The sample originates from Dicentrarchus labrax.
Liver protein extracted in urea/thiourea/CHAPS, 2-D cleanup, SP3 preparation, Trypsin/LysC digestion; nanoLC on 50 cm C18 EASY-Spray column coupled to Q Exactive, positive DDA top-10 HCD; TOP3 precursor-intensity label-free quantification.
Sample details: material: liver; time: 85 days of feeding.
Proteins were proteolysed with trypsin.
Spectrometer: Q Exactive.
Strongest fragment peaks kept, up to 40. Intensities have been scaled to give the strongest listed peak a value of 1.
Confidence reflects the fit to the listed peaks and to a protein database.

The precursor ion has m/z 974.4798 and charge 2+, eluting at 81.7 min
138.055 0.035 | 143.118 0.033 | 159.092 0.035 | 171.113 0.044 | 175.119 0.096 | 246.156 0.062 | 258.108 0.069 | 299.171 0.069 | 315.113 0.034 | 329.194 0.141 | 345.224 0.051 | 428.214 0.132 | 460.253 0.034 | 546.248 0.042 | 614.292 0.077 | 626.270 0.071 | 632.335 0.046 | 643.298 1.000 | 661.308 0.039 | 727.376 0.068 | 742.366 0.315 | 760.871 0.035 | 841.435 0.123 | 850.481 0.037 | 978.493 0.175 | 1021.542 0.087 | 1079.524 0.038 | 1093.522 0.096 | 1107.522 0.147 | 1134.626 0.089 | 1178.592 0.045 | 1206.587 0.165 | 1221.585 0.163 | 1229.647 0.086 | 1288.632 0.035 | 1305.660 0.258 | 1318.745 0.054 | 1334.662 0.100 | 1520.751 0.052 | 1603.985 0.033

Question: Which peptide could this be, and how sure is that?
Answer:
1. AVQEWLQDHVVPGC[Carbamidomethyl]PGR 0.99

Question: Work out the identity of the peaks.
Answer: 143.118 a2, 159.092 imm. W, 171.113 b2, 175.119 y1, 258.108 internal-QE, 299.171 b3, 315.113 internal-PGC[Carbamidomethyl], 329.194 y3, 428.214 b4, 546.248 y5, 614.292 b5, 626.270 y6-17, 643.298 y6, 727.376 b6, 742.366 y7, 760.871 y13^2+, 841.435 y8, 978.493 y9, 1079.524 a9, 1093.522 y10, 1107.522 b9, 1178.592 a10, 1206.587 b10, 1221.585 y11, 1288.632 b11-17, 1305.660 b11, 1334.662 y12, 1520.751 y13

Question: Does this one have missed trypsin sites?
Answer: The peptide contains none.

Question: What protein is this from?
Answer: Triokinase/FMN cyclase (tkfc, A0A8P4K830), residues 415 to 431.

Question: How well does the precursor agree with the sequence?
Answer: The theoretical value, m/z 974.4783, yields a relative error of +1.5 ppm.